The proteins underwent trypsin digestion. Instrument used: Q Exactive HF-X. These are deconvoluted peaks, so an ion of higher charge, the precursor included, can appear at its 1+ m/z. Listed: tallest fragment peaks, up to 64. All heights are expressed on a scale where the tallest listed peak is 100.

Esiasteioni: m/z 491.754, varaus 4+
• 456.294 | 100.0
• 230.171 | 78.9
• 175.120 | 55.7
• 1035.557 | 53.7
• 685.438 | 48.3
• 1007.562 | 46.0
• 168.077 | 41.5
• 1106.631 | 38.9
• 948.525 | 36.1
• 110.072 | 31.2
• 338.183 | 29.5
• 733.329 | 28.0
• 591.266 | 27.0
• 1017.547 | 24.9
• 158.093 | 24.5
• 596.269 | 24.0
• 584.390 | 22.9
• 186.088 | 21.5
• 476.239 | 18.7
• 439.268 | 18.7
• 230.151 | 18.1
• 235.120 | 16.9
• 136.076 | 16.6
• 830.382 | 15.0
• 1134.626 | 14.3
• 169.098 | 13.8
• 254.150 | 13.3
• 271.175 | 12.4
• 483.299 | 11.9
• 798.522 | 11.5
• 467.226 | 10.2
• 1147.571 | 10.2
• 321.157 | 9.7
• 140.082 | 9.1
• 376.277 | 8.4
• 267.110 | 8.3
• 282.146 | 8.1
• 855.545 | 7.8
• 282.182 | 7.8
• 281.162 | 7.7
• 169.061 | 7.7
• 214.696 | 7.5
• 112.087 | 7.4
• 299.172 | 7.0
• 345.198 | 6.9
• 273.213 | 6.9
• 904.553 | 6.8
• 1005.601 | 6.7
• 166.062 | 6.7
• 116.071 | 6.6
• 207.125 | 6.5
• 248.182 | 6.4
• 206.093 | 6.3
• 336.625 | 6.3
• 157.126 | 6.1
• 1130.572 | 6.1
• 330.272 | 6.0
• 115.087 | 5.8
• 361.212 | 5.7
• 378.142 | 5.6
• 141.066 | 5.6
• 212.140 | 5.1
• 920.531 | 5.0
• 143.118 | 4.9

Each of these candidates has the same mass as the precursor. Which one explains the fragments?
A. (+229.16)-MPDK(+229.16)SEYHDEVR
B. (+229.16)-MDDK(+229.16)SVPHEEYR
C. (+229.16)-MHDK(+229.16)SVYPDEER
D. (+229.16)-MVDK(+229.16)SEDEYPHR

Option: B; peptide: (+229.16)-MDDK(+229.16)SVPHEEYR. In terms of matched b and y ions, the counts are 2 for A, 12 for B, 2 for C and 2 for D.

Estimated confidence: 0.99
Peaks accounted for:
tag ion 230.171
y1 175.120
b5 1035.557
a5 1007.562
a6 1106.631
b4 948.525
immonium H 110.072
y2 338.183
y5 733.329
b3 591.266
b5-H2O 1017.547
y1-NH3 158.093
y4 596.269
b2 476.239
immonium Y 136.076
y6 830.382
b6 1134.626
y3 467.226
y2-NH3 321.157
immonium R-NH3 112.087
b1 361.212
a4 920.531